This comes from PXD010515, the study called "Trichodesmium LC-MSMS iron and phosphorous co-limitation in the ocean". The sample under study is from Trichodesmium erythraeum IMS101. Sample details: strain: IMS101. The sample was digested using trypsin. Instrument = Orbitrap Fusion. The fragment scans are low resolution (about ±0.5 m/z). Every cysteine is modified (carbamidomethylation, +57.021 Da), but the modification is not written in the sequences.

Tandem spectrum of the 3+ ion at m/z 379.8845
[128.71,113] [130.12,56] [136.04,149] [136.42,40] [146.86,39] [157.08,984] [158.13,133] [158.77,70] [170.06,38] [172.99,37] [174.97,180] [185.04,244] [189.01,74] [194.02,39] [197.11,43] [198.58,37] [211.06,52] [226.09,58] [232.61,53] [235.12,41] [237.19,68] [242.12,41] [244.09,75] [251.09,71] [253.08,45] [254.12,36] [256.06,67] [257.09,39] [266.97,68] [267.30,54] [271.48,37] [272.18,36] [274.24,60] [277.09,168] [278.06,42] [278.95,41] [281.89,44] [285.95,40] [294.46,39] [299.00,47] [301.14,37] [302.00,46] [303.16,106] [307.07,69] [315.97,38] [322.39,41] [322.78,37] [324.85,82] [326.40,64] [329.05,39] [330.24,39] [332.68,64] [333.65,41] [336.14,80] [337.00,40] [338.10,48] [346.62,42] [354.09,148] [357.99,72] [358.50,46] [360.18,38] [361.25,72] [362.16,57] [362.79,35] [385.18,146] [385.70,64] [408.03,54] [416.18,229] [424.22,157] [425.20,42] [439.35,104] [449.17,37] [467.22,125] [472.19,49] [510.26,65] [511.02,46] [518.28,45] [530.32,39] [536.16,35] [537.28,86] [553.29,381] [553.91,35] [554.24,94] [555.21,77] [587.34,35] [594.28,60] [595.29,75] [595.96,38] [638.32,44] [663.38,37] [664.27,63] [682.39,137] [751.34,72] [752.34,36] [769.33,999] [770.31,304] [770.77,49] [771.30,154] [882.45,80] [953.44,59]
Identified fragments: 174.97 -> y1 +R, 303.16 -> y2 +Q, 416.18 -> y3 +L, 553.29 -> y4 +H, 277.09 -> y4++, 682.39 -> y5 +E, 769.33 -> y6 +S, 385.18 -> y6++, 882.45 -> y7 +I, 953.44 -> y8 +A, 185.04 -> b2 +AI, 256.06 -> b3 +A, 128.71 -> b3++, 157.08 -> a2 or y1-H2O, 770.31 -> y6 isotope
Potential peptides: {"AIAISEHLQR": "99%"}
Modified residues: none
Molecular formula: C49H84N16O15
Backbone bonds with an ion: 8 of 9
Protein: Radical SAM (Tery_4964, Q10V46)
Protein positions: 265-274
Observed mass: 1136.632 Da
Residues whose order the peaks leave open: A1-I2